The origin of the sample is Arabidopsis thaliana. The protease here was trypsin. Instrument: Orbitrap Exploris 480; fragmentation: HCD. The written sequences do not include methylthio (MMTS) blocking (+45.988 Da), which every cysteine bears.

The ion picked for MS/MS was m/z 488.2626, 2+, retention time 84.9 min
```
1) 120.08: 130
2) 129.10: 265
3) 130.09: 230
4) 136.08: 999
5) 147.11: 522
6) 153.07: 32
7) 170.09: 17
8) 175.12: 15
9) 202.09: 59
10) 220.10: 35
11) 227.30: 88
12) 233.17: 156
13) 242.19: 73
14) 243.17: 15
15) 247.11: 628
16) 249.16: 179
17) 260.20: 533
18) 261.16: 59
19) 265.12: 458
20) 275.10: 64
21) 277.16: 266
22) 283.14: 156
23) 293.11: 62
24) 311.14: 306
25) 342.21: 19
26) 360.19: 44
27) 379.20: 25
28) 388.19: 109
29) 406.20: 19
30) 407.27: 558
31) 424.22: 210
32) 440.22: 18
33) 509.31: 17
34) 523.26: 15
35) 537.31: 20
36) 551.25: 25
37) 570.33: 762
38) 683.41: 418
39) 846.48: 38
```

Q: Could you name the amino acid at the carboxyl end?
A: Lysine, symbol K.

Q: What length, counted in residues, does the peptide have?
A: Peptide length = 7 residues.

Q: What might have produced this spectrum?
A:
1. EYLYFLK (confident)

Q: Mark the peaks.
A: 120.08 is F immonium, 129.10 is y(1)-H2O+, 130.09 is y(1)-NH3+, 136.08 is Y immonium, 147.11 is y(1)+, 233.17 is int(FL-CO), 242.19 is y(2)-H2O+, 243.17 is y(2)-NH3+, 260.20 is y(2)+, 261.16 is int(FL), 265.12 is a(2)+, 275.10 is b(2)-H2O+, 277.16 is y(4)-NH3++, 283.14 is int(YF-CO), 293.11 is b(2)+, 311.14 is int(YF), 342.21 is y(5)++, 388.19 is b(3)-H2O+, 406.20 is b(3)+, 407.27 is y(3)+, 424.22 is int(LYF), 440.22 is int(YLY), 537.31 is int(LYFL), 551.25 is b(4)-H2O+, 570.33 is y(4)+, 683.41 is y(5)+, 846.48 is y(6)+

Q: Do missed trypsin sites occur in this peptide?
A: There are none.